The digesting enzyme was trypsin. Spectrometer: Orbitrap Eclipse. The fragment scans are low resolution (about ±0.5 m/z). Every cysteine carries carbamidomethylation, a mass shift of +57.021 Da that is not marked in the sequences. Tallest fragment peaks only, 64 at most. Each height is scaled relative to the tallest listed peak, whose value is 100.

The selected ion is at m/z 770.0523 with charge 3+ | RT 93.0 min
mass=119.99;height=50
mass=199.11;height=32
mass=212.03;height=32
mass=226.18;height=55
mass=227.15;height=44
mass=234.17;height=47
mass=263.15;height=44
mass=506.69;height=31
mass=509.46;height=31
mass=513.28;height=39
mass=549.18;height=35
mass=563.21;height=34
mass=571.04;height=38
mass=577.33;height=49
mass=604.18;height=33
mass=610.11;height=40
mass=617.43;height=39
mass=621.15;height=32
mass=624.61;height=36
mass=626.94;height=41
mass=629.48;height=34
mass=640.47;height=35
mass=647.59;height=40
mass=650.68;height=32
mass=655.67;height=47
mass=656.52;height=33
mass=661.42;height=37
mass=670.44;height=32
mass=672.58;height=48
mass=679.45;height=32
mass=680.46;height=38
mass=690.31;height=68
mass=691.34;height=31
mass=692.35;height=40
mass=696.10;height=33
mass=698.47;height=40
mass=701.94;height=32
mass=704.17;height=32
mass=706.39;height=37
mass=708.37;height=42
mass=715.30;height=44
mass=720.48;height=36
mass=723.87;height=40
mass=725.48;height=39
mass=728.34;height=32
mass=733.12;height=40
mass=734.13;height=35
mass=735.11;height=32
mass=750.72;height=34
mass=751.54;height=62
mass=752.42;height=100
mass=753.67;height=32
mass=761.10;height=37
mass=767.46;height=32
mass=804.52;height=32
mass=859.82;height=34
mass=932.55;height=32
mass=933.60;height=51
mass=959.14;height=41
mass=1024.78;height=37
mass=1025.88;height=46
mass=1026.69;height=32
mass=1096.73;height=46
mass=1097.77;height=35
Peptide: LNIMVDPLEATVSCSGSHHIK (55%) / NFESLSEAFSVASAAAVLSHNR as its M+1 isotope (10%)
Another sequence also explains some of the peaks.
Ion assignments (best match): 549.18 -> b10++ | 621.15 -> y5 | 692.35 -> b13++